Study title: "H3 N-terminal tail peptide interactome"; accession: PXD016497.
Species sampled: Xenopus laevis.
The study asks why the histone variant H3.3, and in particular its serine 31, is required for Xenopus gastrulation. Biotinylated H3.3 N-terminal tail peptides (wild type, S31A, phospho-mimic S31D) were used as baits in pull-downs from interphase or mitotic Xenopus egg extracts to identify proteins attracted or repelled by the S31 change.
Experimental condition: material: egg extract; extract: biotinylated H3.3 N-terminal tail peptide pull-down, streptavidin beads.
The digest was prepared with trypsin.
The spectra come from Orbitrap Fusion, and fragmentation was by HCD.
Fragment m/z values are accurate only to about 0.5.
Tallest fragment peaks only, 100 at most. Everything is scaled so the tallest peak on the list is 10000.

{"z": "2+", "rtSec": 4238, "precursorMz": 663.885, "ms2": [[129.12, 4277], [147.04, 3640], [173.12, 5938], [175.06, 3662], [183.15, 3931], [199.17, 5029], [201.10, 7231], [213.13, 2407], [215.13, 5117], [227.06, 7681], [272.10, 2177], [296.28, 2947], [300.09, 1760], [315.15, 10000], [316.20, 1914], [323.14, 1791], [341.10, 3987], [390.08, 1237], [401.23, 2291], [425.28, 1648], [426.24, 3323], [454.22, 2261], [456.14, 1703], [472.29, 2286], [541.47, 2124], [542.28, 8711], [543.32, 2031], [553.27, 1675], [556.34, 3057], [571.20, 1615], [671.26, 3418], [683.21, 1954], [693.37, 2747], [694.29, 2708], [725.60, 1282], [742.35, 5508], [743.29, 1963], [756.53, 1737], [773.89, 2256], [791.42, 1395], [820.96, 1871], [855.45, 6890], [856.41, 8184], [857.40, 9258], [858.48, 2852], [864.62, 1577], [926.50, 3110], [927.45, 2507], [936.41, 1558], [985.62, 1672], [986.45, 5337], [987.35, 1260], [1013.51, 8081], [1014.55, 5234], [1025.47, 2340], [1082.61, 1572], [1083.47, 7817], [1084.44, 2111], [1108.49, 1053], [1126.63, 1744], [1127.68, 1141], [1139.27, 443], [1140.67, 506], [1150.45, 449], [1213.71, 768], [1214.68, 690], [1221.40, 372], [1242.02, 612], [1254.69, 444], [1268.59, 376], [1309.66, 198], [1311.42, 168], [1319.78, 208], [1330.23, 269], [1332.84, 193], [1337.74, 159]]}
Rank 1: LSISALADLQPAK
Match confidence: firm
Modified residues: none
Calculated monoisotopic mass: 1325.7555 Da
Share of listed intensity explained: 41%
From protein: Alpha-1,3-glucosyltransferase (XELAEV_18016359mg, A0A974DJP1)
Residues: 528-540
Assignments:
y1-H2O	129.12
y1	147.04
a2	173.12
b2-H2O	183.15
b2	201.10
b3-H2O	296.28
y3	315.15
b4	401.23
y4-H2O	425.28
b5-H2O	454.22
b5	472.29
y5	556.34
y6	671.26
y7	742.35
y7 13C	743.29
y8	855.45
y9	926.50
y10	1013.51
y10 13C	1014.55
y11-H2O	1108.49
y11	1126.63
y11 13C	1127.68
y12	1213.71
y12 13C	1214.68